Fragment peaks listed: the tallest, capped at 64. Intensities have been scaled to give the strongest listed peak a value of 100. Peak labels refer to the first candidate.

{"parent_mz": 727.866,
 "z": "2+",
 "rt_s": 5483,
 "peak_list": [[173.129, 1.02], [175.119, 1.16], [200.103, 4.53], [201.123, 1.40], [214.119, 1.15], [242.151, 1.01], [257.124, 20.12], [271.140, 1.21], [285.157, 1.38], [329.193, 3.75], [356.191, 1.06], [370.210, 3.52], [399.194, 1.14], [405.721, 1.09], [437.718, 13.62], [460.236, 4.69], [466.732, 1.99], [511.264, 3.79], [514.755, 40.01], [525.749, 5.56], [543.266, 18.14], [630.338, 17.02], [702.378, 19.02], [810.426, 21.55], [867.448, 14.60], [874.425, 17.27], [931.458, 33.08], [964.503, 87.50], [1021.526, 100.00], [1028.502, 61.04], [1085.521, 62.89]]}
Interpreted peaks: 175.119 (y1 +R); 329.193 (y3 +GP); 460.236 (y4 +M); 630.338 (y6 +GL); 874.425 (y8 +PM[Oxidation]); 437.718 (y8^2); 931.458 (y9 +G); 1028.502 (y10 +P); 514.755 (y10^2); 1085.521 (y11 +G); 543.266 (y11^2); 200.103 (b2 +[Carbamyl]-GV); 257.124 (b3 +G); 370.210 (b4 +L); 810.426 (y8-CH4SO); 405.721 (y8-CH4SO^2); 867.448 (y9-CH4SO); 964.503 (y10-CH4SO); 1021.526 (y11-CH4SO); 511.264 (y11-CH4SO^2)
Suggested sequence: [Carbamyl]-GVGLGPGPM[Oxidation]GLMGPR (toss-up, 60%); [Carbamyl]-GVGLGPGP[Oxidation]MGLMGPR (long shot, 25%)

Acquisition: Sample source (organism): Homo sapiens. Decellularized tissue sections; ECM enriched, solubilized in 8 M urea, reduced, alkylated, Lys-C and trypsin digested; label-free nanoUPLC-MS/MS (Orbitrap), Mascot search. Conditions of this sample: clinical group: ovarian cancer metastasis; extract: ECM enrichment, urea solubilization, trypsin digest. Digestion protease: trypsin. The instrument used was Q Exactive.